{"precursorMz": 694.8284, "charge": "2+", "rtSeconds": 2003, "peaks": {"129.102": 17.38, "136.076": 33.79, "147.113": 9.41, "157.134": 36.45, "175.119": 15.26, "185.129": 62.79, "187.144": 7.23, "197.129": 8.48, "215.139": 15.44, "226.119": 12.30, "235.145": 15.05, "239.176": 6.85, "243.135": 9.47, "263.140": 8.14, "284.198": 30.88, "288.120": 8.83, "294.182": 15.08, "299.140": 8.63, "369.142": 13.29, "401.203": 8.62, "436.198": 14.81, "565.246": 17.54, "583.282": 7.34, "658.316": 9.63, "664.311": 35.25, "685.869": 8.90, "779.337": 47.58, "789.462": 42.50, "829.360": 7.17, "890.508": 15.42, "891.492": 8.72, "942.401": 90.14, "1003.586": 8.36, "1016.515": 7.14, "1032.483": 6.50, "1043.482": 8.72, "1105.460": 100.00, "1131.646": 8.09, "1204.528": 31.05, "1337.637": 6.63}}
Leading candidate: ALVYYDVESC[Propionamide]R
Posterior probability: 0.75
Peak identities:
- y1 +R, 175.119
- y3 +SC[Propionamide], 436.198
- y4 +E, 565.246
- y5 +V, 664.311
- y6 +D, 779.337
- y7 +Y, 942.401
- y8 +Y, 1105.460
- y9 +V, 1204.528
- b2 +AL, 185.129
- b3 +V, 284.198
- a2, 157.134
- int VY-CO, 235.145
- int VY, 263.140
- imm. Y, 136.076

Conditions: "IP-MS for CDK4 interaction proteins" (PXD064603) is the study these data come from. Sample: Homo sapiens. The enzyme used for digestion was trypsin. Measured on Orbitrap Fusion Lumos (HCD).